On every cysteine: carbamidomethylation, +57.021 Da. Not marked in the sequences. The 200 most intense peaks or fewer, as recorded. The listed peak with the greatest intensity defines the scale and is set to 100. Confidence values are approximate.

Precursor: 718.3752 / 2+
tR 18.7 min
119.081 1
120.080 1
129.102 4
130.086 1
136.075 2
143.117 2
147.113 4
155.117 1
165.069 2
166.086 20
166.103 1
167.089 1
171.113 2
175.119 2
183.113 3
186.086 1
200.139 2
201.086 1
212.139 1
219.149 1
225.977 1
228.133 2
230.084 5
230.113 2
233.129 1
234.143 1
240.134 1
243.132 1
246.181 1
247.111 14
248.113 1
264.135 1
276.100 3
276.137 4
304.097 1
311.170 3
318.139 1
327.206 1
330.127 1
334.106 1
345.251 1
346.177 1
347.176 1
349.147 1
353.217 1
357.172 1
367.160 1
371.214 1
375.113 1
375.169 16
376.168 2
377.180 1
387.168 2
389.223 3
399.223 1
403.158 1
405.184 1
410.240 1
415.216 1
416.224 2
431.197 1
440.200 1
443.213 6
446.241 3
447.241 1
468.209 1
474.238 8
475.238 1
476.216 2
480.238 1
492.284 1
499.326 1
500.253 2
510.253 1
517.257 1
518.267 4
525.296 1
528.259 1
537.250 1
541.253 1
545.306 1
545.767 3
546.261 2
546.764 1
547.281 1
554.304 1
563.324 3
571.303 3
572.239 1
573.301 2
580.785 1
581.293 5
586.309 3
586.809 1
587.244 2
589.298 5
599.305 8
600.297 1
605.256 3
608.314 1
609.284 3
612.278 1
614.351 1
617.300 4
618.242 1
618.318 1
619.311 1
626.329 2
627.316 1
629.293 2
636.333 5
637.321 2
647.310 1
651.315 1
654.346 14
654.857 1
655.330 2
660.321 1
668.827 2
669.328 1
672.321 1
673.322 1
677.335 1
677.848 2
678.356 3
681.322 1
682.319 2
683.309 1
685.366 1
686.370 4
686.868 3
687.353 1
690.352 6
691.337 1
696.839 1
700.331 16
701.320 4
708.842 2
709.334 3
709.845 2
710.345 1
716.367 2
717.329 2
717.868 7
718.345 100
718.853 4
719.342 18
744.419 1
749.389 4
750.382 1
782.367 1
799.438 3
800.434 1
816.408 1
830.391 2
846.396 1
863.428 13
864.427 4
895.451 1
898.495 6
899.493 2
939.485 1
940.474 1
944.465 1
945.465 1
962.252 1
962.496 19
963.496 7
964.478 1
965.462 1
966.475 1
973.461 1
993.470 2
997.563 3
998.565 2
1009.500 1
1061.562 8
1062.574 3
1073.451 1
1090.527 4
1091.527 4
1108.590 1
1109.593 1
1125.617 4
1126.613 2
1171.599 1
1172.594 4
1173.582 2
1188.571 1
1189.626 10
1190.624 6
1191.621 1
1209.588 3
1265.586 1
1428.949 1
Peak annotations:
147.11,y1
246.18,y2
345.25,y3
492.28,y4
563.32,y5
678.36,y6
749.39,y7
863.43,y8
962.50,y9
1061.56,y10
1189.63,y11
668.83,y12^2
247.11,b2
375.17,b3
474.24,b4
573.30,b5
687.35,b6
944.47,b9
129.10,y1-18
130.09,y1-17
499.33,y5-64
614.35,y6-64
846.40,y8-17
898.50,y9-64
945.47,y9-17
997.56,y10-64
1171.60,y11-18
1172.59,y11-17
586.31,y11-18^2
660.32,y12-17^2
183.11,b2-64
311.17,b3-64
410.24,b4-64
347.18,a3
446.24,a4
686.37,p-64^2
334.11,int(DAM(ox))
346.18,int(M(ox)VV)
248.11,b2 13C
447.24,a4 13C
475.24,b4 13C
586.81,y11-18^2 13C
669.33,y12^2 13C
686.87,p-64^2 13C
864.43,y8 13C
899.49,y9-64 13C
963.50,y9 13C
998.57,y10-64 13C
1062.57,y10 13C
1190.62,y11 13C
1191.62,y11 13C2
Match: VM(ox)QVVNADAM(ox)VVK
Confidence: 90%
Could also be: -
PTMs: oxidation on M2 and oxidation on M10
Molecular formula: C60H106N16O20S2
Monoisotopic mass: 1434.7211 Da
Error: +10.3 ppm
Bonds covered: 12 of 12
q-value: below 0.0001
Order not shown by the fragments: none

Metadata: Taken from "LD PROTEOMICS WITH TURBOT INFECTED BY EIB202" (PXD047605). Derived from Scophthalmus maximus. The sample: material: liver lipid droplets; time: 48 hours post-injection; treatment: PBS injection (control). The enzyme used for digestion was trypsin. How were the spectra acquired? On Q Exactive HF, using HCD.